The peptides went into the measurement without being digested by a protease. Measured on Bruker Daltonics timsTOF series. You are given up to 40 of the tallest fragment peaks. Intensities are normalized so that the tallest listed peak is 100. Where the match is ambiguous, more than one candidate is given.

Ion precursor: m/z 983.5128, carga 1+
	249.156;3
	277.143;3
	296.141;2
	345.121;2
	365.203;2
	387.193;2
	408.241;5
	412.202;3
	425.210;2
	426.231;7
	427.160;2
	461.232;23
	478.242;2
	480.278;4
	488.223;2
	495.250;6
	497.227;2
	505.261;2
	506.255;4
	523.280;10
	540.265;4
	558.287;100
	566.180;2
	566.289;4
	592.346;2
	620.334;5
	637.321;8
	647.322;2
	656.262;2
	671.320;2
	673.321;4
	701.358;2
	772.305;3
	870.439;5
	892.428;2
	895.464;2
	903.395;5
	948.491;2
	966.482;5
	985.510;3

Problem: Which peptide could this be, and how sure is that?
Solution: IPTNPPPTF
Assignment confidence: 99%

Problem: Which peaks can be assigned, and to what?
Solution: y_5 558.287, y_4 461.232, b_5 523.280, b_4 426.231, prec-17 966.482, b_6 620.334, y_8 870.439, b_5-17 506.255, a_6 592.346